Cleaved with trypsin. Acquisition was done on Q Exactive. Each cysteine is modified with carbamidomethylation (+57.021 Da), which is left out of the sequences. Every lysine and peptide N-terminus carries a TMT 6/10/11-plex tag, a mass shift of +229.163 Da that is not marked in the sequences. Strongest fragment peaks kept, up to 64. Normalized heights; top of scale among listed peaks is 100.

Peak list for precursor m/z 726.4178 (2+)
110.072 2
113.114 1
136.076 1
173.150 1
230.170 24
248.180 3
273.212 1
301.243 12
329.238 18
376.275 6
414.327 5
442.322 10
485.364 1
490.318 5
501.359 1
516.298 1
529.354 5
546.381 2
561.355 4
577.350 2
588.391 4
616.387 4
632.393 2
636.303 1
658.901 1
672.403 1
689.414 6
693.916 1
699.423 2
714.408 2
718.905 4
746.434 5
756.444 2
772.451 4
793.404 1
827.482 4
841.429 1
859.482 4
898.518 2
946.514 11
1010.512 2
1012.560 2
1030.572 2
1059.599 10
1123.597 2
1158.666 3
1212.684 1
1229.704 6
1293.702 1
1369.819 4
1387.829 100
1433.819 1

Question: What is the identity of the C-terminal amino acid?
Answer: K (lysine).

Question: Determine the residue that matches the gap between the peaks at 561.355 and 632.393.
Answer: With a residue mass of 71.037, alanine (A) matches the gap of 71.038.

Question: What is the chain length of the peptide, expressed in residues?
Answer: It contains 10 residues.

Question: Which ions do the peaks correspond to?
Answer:
- intact tag, 230.17
- a1, 301.24
- b1, 329.24
- y1, 376.28
- a2, 414.33
- b2, 442.32
- y2, 490.32
- a3, 501.36
- b3, 529.35
- y3, 561.36
- a4, 588.39
- b4, 616.39
- y4, 632.39
- y5, 689.41
- b5-CH4SO, 699.42
- b6-CH4SO, 756.44
- y6-CH4SO, 772.45
- b7-CH4SO, 827.48
- y7-CH4SO, 859.48
- b8-CH4SO, 898.52
- y8-CH4SO, 946.51
- y8, 1010.51
- b9-CH4SO, 1012.56
- y9-CH4SO, 1059.60
- y9, 1123.60

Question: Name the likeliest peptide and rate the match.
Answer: VISSM[+15.9949]GAANK (prob. 99%)

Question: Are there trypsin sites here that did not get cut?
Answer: Zero.

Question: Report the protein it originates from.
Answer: tRNA threonylcarbamoyladenosine dehydratase (T(6)A37 dehydratase) (tcdA, A0A0U1MMC9), residues 142 to 151 (shared; other genes: 4).

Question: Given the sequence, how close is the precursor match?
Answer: Against the calculated m/z of 726.4182, the error is -0.6 ppm.